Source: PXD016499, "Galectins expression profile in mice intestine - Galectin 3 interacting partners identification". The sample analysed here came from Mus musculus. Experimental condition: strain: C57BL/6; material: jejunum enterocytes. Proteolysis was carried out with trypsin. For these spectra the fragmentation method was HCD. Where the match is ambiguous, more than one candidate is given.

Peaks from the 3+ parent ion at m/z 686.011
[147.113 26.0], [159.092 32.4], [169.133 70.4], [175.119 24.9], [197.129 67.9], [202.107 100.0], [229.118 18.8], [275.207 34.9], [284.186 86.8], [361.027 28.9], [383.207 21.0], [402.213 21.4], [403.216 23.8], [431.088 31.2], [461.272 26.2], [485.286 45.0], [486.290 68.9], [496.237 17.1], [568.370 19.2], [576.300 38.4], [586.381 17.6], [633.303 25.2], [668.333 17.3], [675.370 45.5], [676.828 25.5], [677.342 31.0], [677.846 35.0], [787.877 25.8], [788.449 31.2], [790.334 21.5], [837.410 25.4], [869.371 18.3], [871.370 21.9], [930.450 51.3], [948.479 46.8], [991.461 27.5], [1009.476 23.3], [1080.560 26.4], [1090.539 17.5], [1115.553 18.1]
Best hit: (+26)-VAWVSHDSTVC(cam)LVDADKK 0.80
Ions assigned:
[147.113 26.0] "y1", [159.092 32.4] "W immonium", [169.133 70.4] "a2", [175.119 24.9] "?", [197.129 67.9] "b2", [202.107 100.0] "?", [229.118 18.8] "?", [275.207 34.9] "y2", [284.186 86.8] "?", [361.027 28.9] "?", [383.207 21.0] "b3", [402.213 21.4] "?", [403.216 23.8] "?", [431.088 31.2] "?", [461.272 26.2] "y4", [485.286 45.0] "?", [486.290 68.9] "?", [496.237 17.1] "b9-H2O++", [568.370 19.2] "?", [576.300 38.4] "y5", [586.381 17.6] "?", [633.303 25.2] "?", [668.333 17.3] "?", [675.370 45.5] "y6", [676.828 25.5] "?", [677.342 31.0] "?", [677.846 35.0] "?", [787.877 25.8] "y14++", [788.449 31.2] "y7", [790.334 21.5] "?", [837.410 25.4] "y15++", [869.371 18.3] "?", [871.370 21.9] "?", [930.450 51.3] "y16++", [948.479 46.8] "y8", [991.461 27.5] "b9-H2O", [1009.476 23.3] "b9", [1080.560 26.4] "?", [1090.539 17.5] "b10-H2O", [1115.553 18.1] "?"